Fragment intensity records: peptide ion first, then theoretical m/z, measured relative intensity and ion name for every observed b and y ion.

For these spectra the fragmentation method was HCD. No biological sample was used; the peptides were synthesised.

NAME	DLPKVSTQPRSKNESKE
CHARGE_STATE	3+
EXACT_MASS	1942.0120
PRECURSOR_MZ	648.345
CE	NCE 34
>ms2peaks
148.060 : 11.1 y1
229.118 : 13.3 b2
276.155 : 22.2 y2
326.171 : 1.7 b3
363.187 : 18.0 y3
454.266 : 0.8 b4
492.230 : 2.4 y4
537.781 : 3.5 y9^2+
553.334 : 3.5 b5
601.810 : 2.3 y10^2+
605.333 : 3.8 b11^2+
606.273 : 3.2 y5
652.334 : 9.5 y11^2+
669.380 : 2.0 b12^2+
695.850 : 49.6 y12^2+
726.402 : 2.4 b13^2+
745.384 : 100.0 y13^2+
790.923 : 4.2 b14^2+
809.431 : 41.3 y14^2+
821.400 : 1.8 y7
834.439 : 4.6 b15^2+
857.958 : 48.2 y15^2+
1074.554 : 7.5 y9
1390.692 : 1.9 y12
$$$$

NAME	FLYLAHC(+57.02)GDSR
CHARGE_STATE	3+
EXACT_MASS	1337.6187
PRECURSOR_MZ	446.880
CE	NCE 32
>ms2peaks
175.119 : 6.4 y1
261.160 : 13.1 b2
262.151 : 100.0 y2
366.148 : 51.1 y6^2+
401.667 : 34.9 y7^2+
434.199 : 11.1 y4
458.209 : 25.8 y8^2+
539.740 : 34.4 y9^2+
594.230 : 60.1 y5
596.282 : 6.7 y10^2+
731.289 : 36.5 y6
802.326 : 59.6 y7
915.410 : 13.8 y8
$$$$

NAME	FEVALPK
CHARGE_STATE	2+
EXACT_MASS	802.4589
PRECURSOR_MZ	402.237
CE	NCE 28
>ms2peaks
147.113 : 8.6 y1
244.166 : 100.0 y2
264.181 : 4.5 y5^2+
277.118 : 57.7 b2
357.250 : 13.1 y3
376.187 : 5.0 b3
428.287 : 26.0 y4
447.224 : 4.0 b4
527.355 : 93.0 y5
656.398 : 36.9 y6
$$$$

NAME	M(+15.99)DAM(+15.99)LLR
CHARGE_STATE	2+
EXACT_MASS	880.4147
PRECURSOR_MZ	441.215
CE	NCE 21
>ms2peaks
175.119 : 96.5 y1
263.070 : 78.1 b2
288.203 : 66.5 y2
334.107 : 39.0 b3
401.287 : 23.4 y3
548.323 : 94.5 y4
619.360 : 100.0 y5
734.387 : 59.3 y6
$$$$

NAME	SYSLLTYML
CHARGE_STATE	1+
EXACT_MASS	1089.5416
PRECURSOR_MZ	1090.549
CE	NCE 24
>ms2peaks
263.142 : 19.9 y2
338.135 : 10.0 b3
451.219 : 47.8 b4
527.253 : 21.8 y4
564.303 : 64.9 b5
640.337 : 26.0 y5
665.350 : 100.0 b6
753.422 : 13.9 y6
828.414 : 93.8 b7
959.454 : 82.1 b8
$$$$

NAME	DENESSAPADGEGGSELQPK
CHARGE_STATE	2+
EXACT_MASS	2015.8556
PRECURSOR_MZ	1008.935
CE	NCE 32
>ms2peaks
147.113 : 2.8 y1
244.166 : 46.7 y2
245.077 : 16.5 b2
359.120 : 19.5 b3
372.224 : 7.3 y3
485.308 : 6.4 y4
488.162 : 27.1 b4
575.194 : 7.8 b5
614.351 : 3.9 y5
642.807 : 14.1 y13^2+
662.226 : 6.2 b6
678.326 : 3.7 y14^2+
701.383 : 3.1 y6
733.263 : 12.2 b7
758.404 : 3.0 y7
815.426 : 19.2 y8
901.353 : 0.8 b9
944.468 : 3.2 y9
1001.490 : 23.4 y10
1116.517 : 11.6 y11
1187.554 : 5.5 y12
1284.607 : 100.0 y13
1355.644 : 12.3 y14
1442.676 : 7.7 y15
1529.708 : 4.7 y16
$$$$

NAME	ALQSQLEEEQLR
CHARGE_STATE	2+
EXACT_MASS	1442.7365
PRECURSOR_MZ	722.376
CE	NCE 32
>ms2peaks
175.119 : 15.7 y1
185.128 : 27.0 b2
288.203 : 9.5 y2
313.187 : 22.1 b3
400.219 : 10.6 b4
402.198 : 0.3 y6^2+
416.262 : 16.2 y3
458.740 : 0.4 y7^2+
522.770 : 0.5 y8^2+
528.278 : 5.6 b5
545.304 : 24.3 y4
566.286 : 0.5 y9^2+
630.315 : 1.6 y10^2+
641.362 : 3.1 b6
674.347 : 42.0 y5
686.857 : 0.5 y11^2+
770.404 : 0.5 b7
803.389 : 73.2 y6
899.447 : 2.4 b8
916.473 : 72.0 y7
1028.490 : 4.7 b9
1044.532 : 28.8 y8
1131.564 : 100.0 y9
1259.623 : 16.0 y10
$$$$

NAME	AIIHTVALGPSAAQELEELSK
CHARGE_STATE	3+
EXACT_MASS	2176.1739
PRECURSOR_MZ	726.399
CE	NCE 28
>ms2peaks
147.113 : 24.3 y1
185.128 : 13.2 b2
234.145 : 42.9 y2
347.229 : 25.7 y3
435.271 : 10.0 b4
438.769 : 16.2 b9^2+
476.271 : 34.1 y4
487.295 : 7.9 b10^2+
488.253 : 16.5 y8^2+
523.772 : 10.1 y9^2+
530.811 : 28.9 b11^2+
536.319 : 17.9 b5
559.290 : 3.8 y10^2+
566.330 : 10.7 b12^2+
601.848 : 12.0 b13^2+
605.314 : 48.1 y5
635.388 : 30.0 b6
651.333 : 78.1 y12^2+
665.878 : 6.2 b14^2+
679.844 : 38.3 y13^2+
706.425 : 68.5 b7
718.398 : 68.5 y6
730.399 : 27.9 b15^2+
736.386 : 8.9 y14^2+
819.509 : 95.8 b8
847.441 : 93.8 y7
851.462 : 8.9 b17^2+
876.530 : 100.0 b9
940.492 : 11.2 y18^2+
975.499 : 79.9 y8
1046.536 : 65.4 y9
1060.615 : 10.4 b11
1117.573 : 22.4 y10
1131.652 : 6.4 b12
1202.689 : 15.7 b13
1204.606 : 16.8 y11
1301.658 : 8.9 y12
$$$$

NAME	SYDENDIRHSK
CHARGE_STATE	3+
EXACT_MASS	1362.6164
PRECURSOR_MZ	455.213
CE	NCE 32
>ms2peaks
147.113 : 6.7 y1
234.145 : 7.1 y2
251.103 : 8.4 b2
320.698 : 10.0 y5^2+
366.130 : 1.5 b3
371.204 : 2.9 y3
435.233 : 8.8 y7^2+
499.754 : 17.6 y8^2+
527.305 : 4.5 y4
557.268 : 100.0 y9^2+
638.799 : 12.9 y10^2+
640.389 : 5.8 y5
755.416 : 2.5 y6
869.459 : 4.1 y7
$$$$

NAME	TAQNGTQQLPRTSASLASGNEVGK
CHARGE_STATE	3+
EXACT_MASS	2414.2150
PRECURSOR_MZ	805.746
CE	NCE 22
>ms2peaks
147.113 : 7.1 y1
173.092 : 28.3 b2
204.134 : 15.3 y2
301.151 : 22.1 b3
415.194 : 10.5 b4
603.310 : 21.4 y6
690.342 : 26.0 y7
692.352 : 9.3 b13^2+
737.386 : 100.0 y15^2+
761.379 : 39.0 y8
771.387 : 8.7 b15^2+
793.928 : 24.6 y16^2+
857.958 : 13.3 y17^2+
874.463 : 8.5 y9
921.987 : 16.5 y18^2+
942.464 : 21.7 b9
961.495 : 14.2 y10
972.511 : 23.4 y19^2+
1001.022 : 25.9 y20^2+
1032.532 : 7.9 y11
1058.043 : 37.9 y21^2+
1122.072 : 7.3 y22^2+
$$$$

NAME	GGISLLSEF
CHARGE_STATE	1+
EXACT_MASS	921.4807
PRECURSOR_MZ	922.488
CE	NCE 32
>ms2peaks
115.050 : 0.9 b2
166.086 : 7.9 y1
228.134 : 32.5 b3
295.129 : 10.3 y2
315.166 : 100.0 b4
382.161 : 11.2 y3
428.250 : 78.2 b5
541.334 : 13.1 b6
628.366 : 6.4 b7
757.409 : 1.7 b8
$$$$

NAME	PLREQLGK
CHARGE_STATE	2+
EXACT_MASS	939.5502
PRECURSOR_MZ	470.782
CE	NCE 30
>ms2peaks
147.113 : 24.8 y1
211.144 : 49.5 b2
365.714 : 2.7 y6^2+
397.730 : 2.6 b7^2+
730.421 : 100.0 y6
$$$$

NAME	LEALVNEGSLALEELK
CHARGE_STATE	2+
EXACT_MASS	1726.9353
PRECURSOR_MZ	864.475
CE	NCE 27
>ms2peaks
147.113 : 5.5 y1
243.134 : 36.1 b2
260.197 : 8.9 y2
314.171 : 83.9 b3
389.239 : 8.8 y3
427.255 : 36.3 b4
518.282 : 12.1 y4
526.324 : 15.5 b5
631.366 : 12.5 y5
640.366 : 2.9 b6
651.351 : 3.8 y12^2+
702.403 : 16.7 y6
707.893 : 2.4 y13^2+
743.412 : 5.2 y14^2+
769.409 : 9.0 b7
807.933 : 2.6 y15^2+
815.487 : 8.2 y7
826.430 : 1.5 b8
902.519 : 9.6 y8
959.541 : 55.0 y9
1088.583 : 25.8 y10
1202.626 : 100.0 y11
1301.695 : 51.0 y12
1414.779 : 10.2 y13
1485.816 : 9.5 y14
$$$$

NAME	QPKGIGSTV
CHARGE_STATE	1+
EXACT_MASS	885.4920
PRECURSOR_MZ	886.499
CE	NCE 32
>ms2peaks
219.134 : 3.0 y2
226.119 : 3.0 b2
354.214 : 9.0 b3
411.235 : 6.7 b4
476.271 : 4.1 y5
524.319 : 11.9 b5
533.293 : 6.4 y6
581.341 : 4.6 b6
661.388 : 100.0 y7
668.373 : 3.2 b7
758.441 : 21.8 y8
769.420 : 20.2 b8
$$$$